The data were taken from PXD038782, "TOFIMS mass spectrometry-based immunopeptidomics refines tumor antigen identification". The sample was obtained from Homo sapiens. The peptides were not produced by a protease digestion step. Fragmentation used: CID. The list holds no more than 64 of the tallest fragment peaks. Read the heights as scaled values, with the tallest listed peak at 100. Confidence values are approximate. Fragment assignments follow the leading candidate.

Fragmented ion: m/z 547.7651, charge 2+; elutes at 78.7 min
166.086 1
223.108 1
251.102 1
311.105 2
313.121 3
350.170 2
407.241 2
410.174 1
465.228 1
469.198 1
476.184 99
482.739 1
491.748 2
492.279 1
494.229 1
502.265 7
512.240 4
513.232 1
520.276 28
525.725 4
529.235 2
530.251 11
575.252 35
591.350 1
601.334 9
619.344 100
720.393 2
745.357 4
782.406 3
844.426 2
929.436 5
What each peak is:
166.086: y1
223.108: a2
251.102: b2
311.105: internal YM[Oxidation]
313.121: y2
350.170: b3
410.174: internal VYM[Oxidation]
476.184: y3
492.279: a5
502.265: b5-H2O
520.276: b5
575.252: y4
591.350: a6
601.334: b6-H2O
619.344: b6
745.357: y6
782.406: b7
844.426: y7
929.436: b8
First choice: SYVGLVYM[Oxidation]F
Assignment confidence: almost certain, 99%
Modified residues: oxidation on M8; Molecular formula: C53H75N9O14S; Precursor mass error: +0.2 ppm; Intensity explained: 90%; Cleavages seen: 6 of 8; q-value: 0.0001; Observed mass: 1093.516 Da